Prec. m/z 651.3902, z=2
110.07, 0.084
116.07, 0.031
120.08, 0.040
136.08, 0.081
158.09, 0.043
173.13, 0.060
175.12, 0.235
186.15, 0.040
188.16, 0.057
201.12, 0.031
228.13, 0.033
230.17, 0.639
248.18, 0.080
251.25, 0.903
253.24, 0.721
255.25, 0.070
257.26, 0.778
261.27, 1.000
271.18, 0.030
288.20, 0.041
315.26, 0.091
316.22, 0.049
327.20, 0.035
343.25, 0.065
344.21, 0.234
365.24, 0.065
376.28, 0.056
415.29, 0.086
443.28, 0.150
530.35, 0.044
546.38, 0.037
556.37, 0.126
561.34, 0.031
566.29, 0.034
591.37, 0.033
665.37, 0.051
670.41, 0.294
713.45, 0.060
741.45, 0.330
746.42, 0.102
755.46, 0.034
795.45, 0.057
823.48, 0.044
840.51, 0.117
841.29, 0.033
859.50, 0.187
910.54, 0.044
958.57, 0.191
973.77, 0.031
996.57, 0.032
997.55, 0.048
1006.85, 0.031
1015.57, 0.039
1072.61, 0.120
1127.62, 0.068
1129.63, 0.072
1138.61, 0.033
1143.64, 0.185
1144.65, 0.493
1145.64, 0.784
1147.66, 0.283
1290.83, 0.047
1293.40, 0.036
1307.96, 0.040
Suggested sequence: [TMT6plex]-NVLNAVSSIR, very strong, 99%
Formula: C53[13C]4H101N16[15N]O17; Calculated monoisotopic mass: 1300.7666 Da; Mass error: -0.6 ppm; Share of listed intensity explained: 31%; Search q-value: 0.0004; Source protein: Collagen, type VI, alpha (MGAL_10B022863, A0A8B6H779); Observed mass: 1300.766 Da; Order not shown by the fragments: none
Fragment matches: y1-NH3 = 158.09, y1 = 175.12, intact tag = 230.17, y2-NH3 = 271.18, y2 = 288.20, a1 = 316.22, internal-VLN = 327.20, b1 = 344.21, a2 = 415.29, b2 = 443.28, b3 = 556.37, y5 = 561.34, b4 = 670.41, a5 = 713.45, b5 = 741.45, y7 = 746.42, b6-NH3 = 823.48, b6 = 840.51, y8 = 859.50, y9 = 958.57, b8-H2O = 996.57, b8-NH3 = 997.55

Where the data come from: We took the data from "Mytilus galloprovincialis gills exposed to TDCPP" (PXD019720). Sampled organism(s): Mytilus galloprovincialis. Conditions of this sample: run type: fraction series; material: gills; mixed conditions: control, solvent control (acetone) and TDCPP 10 µg/L at 7 and 28 days; extract: high pH reversed-phase peptide fraction; fraction: fraction 8. Proteolytic enzyme: trypsin. Mass spectrometer used: LTQ Orbitrap Elite.